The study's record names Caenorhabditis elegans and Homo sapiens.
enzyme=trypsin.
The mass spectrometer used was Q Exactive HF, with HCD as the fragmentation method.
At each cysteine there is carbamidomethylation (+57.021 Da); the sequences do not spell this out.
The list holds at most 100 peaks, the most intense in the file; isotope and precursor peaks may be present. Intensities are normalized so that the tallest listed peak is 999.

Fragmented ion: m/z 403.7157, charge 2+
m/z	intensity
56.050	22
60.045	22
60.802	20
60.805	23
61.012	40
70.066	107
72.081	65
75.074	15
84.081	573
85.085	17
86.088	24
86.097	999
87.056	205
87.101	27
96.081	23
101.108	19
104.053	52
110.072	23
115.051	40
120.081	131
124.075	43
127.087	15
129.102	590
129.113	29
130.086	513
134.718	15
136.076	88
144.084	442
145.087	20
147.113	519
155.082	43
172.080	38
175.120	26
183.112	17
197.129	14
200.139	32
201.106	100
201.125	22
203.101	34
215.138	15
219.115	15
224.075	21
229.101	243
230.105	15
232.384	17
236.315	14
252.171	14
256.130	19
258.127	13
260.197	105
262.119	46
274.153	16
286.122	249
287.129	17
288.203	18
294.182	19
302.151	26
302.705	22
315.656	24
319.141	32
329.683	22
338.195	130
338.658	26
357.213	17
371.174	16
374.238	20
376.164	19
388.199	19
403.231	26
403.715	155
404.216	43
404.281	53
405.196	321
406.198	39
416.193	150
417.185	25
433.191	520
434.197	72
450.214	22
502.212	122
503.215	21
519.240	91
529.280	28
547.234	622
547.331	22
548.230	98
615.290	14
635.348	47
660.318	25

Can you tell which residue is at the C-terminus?
Lysine, symbol K.

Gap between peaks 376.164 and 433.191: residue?
Gap: 57.027 | Match: glycine (G) | Residue mass: 57.021

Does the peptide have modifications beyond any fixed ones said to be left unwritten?
None to report.

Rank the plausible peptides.
NFGGGNIK - probable

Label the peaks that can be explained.
147.113 (y1) | 260.197 (y2) | 374.238 (y3) | 262.119 (b2) | 319.141 (b3) | 376.164 (b4) | 433.191 (b5) | 547.234 (b6) | 660.318 (b7) | 129.102 (y1-H2O) | 130.086 (y1-NH3) | 357.213 (y3-NH3) | 87.056 (a1) | 403.715 (precursor^2) | 115.051 (GG internal) | 84.081 (immonium K-NH3) | 86.097 (immonium L/I) | 101.108 (immonium K) | 120.081 (immonium F) | 85.085 (immonium K-NH3 M+1) | 87.101 (immonium L/I M+1) | 404.216 (precursor^2 M+1) | 434.197 (b5 M+1)

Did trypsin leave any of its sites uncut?
The peptide contains none.

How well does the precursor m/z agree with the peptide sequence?
By calculation the m/z is 403.7114, which means an error of +10.6 ppm.

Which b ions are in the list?
b2, b3, b4, b5, b6 and b7.